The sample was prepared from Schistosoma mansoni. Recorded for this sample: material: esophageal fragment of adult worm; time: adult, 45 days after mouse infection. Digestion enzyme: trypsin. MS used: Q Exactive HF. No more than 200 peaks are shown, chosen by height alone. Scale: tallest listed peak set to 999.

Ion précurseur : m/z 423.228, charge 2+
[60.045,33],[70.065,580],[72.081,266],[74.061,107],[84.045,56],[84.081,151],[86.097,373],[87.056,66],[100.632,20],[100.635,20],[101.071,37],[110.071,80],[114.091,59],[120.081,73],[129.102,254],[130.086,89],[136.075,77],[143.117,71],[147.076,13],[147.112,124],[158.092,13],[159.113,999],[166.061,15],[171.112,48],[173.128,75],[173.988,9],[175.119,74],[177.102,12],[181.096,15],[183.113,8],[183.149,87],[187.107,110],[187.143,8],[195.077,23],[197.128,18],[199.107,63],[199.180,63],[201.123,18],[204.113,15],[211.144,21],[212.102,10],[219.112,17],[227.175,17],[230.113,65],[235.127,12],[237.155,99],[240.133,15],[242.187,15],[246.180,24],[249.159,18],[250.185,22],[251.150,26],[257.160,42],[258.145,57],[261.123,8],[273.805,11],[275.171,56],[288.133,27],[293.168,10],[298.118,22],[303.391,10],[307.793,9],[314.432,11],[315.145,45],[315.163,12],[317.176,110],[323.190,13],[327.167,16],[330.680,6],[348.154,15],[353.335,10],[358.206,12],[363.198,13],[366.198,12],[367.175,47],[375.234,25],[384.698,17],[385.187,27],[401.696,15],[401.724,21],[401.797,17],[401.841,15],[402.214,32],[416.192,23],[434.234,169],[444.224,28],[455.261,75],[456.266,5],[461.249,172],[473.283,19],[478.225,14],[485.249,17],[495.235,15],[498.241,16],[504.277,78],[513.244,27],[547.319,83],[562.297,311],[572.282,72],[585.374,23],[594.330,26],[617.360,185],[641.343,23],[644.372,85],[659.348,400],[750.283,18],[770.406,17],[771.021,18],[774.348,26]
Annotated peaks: a1+ (60.045) | imm P (70.065) | imm V (72.081) | imm T (74.061) | imm Q-NH3 (84.045) | imm K-NH3 (84.081) | imm Q (101.071) | y1-H2O+ (129.102) | y1-NH3+ (130.086) | y1+ (147.112) | a2+ (159.113) | int PT-CO (171.112) | int PT-H2O (181.096) | b2+ (187.107) | int VP (197.128) | int PT (199.107) | y2-H2O+ (257.160) | y2-NH3+ (258.145) | y2+ (275.171) | int TW (288.133) | int WQ (315.145) | int PTW-H2O (367.175) | int PTW (385.187) | int TWQ (416.192) | y3-NH3+ (444.224) | y3+ (461.249) | int PTWQ (513.244) | y4+ (562.297) | y5-H2O+ (641.343) | y5+ (659.348)
Proposed peptide: SVPTWQK (near certain, 98%)
Modifications: none
Calculated mass: 844.4443 Da
Share of listed intensity explained: 58%
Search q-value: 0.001
Protein's organism: Schistosoma mansoni
Residues the ladder does not order: S1-V2